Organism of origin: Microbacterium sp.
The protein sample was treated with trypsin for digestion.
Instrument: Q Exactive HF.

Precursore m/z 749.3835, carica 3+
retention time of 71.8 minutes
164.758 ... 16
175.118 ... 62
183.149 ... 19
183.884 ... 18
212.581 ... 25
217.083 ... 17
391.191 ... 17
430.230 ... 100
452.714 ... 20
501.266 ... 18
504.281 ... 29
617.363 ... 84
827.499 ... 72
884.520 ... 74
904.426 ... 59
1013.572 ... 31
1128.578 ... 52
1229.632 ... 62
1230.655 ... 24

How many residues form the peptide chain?
Its length is 21 residues.

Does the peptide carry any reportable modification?
No, nothing to report.

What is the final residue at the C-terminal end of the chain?
Residue: arginine (R).

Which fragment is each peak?
ion	m/z
y1	175.118
int(SE)	217.083
y3	391.191
b9²⁺	452.714
y4	504.281
y5	617.363
y7	827.499
y8	884.520
b9	904.426
y9	1013.572
y10	1128.578
y11	1229.632

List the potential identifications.
* GAHSEHTIAITDEGPIILTDR (0.99)

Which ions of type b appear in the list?
b9.